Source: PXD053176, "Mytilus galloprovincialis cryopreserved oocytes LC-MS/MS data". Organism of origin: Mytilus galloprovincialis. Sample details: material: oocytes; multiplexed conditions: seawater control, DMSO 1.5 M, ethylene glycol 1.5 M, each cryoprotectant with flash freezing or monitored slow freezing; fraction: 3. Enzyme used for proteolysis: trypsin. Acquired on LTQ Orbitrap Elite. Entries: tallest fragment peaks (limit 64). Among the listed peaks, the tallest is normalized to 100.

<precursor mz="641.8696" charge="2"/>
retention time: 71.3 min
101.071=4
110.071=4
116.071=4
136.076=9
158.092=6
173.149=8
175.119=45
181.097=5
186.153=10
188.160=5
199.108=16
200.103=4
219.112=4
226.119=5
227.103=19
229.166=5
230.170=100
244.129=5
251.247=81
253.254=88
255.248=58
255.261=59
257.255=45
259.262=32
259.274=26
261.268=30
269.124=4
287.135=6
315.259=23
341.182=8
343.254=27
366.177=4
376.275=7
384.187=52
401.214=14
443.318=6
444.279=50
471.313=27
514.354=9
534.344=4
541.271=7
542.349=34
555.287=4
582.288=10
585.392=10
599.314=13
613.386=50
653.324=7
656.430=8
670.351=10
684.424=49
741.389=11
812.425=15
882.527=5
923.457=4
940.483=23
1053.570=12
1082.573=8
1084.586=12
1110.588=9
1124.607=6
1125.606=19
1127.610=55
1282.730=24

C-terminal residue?
It is arginine (R).

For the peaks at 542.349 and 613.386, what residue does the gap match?
Between the peaks lies a gap of 71.037, matching alanine (A), for which the residue mass is 71.037.

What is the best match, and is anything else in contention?
1) [TMT6plex]-LQAAAPTPER	confident

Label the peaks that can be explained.
230.170 [cleaved tag]; 384.187 [y3-NH3]; 613.386 [b4]; 684.424 [b5]; 175.119 [y1]; 542.349 [b3]; 343.254 [b1]; 471.313 [b2]; 1282.730 [precursor]; 315.259 [a1]; 940.483 [y9]; 812.425 [y8]; 401.214 [y3]; 599.314 [y5]; 741.389 [y7]; 582.288 [y5-NH3]; 585.392 [a4]; 670.351 [y6]; 514.354 [a3]; 341.182 [internal AAPT]; 656.430 [a5]; 653.324 [y6-NH3]; 443.318 [a2]; 158.092 [y1-NH3]; 287.135 [y2-NH3]; 882.527 [b7]; 923.457 [y9-NH3]; 101.071 [Imm-Q]

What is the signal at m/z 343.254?
The signal at m/z 343.254 is annotated b1: the first residue (L), charge 1+.

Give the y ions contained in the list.
y1, y3, y5, y6, y7, y8 and y9.

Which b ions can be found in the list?
b1, b2, b3, b4, b5 and b7.

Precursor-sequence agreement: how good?
Calculation gives m/z 641.8695, hence an error of +0.2 ppm.